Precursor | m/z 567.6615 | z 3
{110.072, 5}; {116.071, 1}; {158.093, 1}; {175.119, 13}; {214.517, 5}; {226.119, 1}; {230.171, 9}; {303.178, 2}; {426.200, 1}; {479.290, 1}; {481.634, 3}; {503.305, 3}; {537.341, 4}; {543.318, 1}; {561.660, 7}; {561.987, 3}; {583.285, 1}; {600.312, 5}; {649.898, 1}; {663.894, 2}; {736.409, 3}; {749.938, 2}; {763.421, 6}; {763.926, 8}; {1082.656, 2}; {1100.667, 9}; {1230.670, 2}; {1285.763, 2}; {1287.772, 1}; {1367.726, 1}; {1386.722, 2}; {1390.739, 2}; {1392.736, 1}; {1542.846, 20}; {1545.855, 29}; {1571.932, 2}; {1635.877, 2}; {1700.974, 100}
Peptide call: EEK[TMT6plex]QK[TMT6plex]PQAER - very strong
Molecular formula: C67[13C]8H127N19[15N]2O23; Theoretical neutral mass: 1699.9623 Da; Cleavages seen: 7 of 9; Species: Homo sapiens; Precursor neutral mass: 1699.963 Da; Order not fixed by the main ion series: P6-Q7, A8-E9
Annotated peaks: p = 1700.974, y1 = 175.119, cleaved tag = 230.171, p-H2O+++ = 561.660, y5 = 600.312, y8+++ = 481.634, p-NH3+++ = 561.987, y9 = 1571.932, b7++ = 663.894, y1-NH3 = 158.093, y7++ = 543.318, y5-NH3 = 583.285, y6++ = 479.290

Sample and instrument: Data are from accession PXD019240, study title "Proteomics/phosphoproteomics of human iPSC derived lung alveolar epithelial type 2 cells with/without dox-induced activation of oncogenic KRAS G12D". The sample comes from Homo sapiens. Proteolytic enzyme: trypsin. The peptides were measured on Q Exactive HF-X. Fragment peaks have been charge-reduced to 1+ wherever their charge could be determined.